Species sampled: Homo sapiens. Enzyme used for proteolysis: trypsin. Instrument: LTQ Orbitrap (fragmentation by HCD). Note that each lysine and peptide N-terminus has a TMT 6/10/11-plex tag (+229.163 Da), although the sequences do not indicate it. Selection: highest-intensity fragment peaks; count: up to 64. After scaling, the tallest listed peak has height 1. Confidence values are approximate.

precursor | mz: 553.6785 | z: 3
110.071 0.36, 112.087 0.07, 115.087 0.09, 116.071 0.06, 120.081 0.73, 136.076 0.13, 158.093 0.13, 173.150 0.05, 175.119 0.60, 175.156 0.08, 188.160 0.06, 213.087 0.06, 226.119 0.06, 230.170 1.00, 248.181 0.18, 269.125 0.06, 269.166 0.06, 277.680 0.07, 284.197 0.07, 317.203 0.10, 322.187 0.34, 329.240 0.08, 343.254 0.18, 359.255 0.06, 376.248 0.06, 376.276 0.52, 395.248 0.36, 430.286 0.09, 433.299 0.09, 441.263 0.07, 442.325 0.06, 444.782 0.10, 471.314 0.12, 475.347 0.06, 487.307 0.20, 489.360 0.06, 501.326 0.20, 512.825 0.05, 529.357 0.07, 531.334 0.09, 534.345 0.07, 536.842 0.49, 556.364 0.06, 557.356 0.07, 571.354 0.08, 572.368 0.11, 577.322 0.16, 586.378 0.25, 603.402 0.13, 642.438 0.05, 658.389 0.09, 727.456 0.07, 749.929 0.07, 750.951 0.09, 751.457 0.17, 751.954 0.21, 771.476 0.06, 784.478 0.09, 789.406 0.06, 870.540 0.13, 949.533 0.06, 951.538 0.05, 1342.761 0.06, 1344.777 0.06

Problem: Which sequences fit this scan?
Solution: {"SKDVLAVLAER": "99%"}

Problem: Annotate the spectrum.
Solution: cleaved tag at 230.170, y(1) at 175.119, b(6)(2+) at 536.842, b(3)(2+) at 395.248, b(7)(2+) at 586.378, b(5)(2+) at 501.326, y(1)-NH3 at 158.093, y(8) at 870.540, b(4)(2+) at 444.782, b(1) at 317.203, y(6) at 658.389, int VLA at 284.197, imm(R-NH3) at 112.087, y(7) at 771.476

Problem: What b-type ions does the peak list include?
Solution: b1, b3, b4, b5, b6 and b7.

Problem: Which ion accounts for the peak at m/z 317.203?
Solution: The peak at m/z 317.203 is the ion b(1), which here means the first residue (S), charge 1+.

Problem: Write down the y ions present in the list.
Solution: y1, y6, y7 and y8.

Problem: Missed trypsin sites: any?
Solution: 1 left uncut: after K2.